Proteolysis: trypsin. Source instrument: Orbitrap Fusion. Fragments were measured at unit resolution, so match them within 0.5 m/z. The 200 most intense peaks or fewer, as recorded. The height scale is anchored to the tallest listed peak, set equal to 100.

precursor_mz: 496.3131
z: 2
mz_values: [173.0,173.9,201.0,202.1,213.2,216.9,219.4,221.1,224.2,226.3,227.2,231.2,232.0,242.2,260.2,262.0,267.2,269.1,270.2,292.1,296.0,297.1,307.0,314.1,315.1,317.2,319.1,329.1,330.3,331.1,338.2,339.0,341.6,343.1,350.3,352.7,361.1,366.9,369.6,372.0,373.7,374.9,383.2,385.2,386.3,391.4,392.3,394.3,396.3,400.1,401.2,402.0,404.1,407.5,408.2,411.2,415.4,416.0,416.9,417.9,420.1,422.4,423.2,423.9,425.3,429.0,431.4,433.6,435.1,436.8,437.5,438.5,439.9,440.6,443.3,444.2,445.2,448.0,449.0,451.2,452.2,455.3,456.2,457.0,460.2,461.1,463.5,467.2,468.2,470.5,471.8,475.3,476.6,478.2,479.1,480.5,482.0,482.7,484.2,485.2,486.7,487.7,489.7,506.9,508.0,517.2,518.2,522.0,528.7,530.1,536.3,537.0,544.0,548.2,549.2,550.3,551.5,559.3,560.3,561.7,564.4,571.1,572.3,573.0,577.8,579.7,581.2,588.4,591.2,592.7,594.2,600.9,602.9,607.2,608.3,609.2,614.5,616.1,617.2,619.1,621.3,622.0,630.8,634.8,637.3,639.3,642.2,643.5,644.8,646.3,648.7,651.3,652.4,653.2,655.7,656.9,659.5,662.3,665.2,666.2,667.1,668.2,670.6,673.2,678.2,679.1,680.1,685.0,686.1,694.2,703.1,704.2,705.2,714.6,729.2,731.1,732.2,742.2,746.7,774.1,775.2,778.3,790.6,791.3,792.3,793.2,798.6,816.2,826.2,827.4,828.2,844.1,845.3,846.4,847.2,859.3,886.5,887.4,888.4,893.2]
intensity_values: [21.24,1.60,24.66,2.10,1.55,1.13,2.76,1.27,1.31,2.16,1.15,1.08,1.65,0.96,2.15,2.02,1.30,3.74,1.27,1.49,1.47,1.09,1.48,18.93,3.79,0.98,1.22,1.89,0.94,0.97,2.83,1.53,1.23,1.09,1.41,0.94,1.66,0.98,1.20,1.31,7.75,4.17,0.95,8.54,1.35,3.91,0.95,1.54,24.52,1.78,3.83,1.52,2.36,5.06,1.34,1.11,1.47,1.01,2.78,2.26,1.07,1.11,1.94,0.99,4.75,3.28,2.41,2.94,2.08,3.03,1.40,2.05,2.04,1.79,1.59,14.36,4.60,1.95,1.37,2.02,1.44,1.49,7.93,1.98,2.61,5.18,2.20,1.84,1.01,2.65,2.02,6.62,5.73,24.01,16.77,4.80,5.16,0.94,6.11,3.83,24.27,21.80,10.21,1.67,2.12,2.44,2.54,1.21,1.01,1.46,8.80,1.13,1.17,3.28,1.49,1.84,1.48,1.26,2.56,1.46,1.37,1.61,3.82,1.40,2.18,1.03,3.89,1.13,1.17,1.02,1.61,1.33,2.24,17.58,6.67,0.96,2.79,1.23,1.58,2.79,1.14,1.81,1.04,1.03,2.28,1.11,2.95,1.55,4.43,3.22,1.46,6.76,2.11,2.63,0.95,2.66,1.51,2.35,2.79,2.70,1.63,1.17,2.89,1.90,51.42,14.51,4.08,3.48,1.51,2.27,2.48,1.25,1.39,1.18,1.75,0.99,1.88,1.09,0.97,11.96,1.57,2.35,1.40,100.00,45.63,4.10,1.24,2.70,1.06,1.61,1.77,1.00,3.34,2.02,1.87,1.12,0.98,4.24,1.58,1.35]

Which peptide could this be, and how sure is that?
SLIAAYLLK
Certainty: 0.99

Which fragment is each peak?
a(2) (173.0), b(2) (201.0), y(2) (260.2), b(3) (314.1), b(4) (385.2), b(4) isotope (386.3), y(7)++ (396.3), b(5) (456.2), b(5) isotope (457.0), y(4) (536.3), y(5) (607.2), y(5) isotope (608.3), b(6) (619.1), y(6) (678.2), y(6) isotope (679.1), y(7) (791.3), y(7) isotope (792.3)

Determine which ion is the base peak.
Peak m/z 791.3 -> y(7): the last 7 residues (IAAYLLK), charge 1+.

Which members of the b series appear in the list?
b2, b3, b4, b5 and b6.

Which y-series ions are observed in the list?
y2, y4, y5, y6 and y7.

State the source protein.
Rhodanese domain-containing protein (KP509_11G085200, A0A8T2U0A0), residues 189 to 197.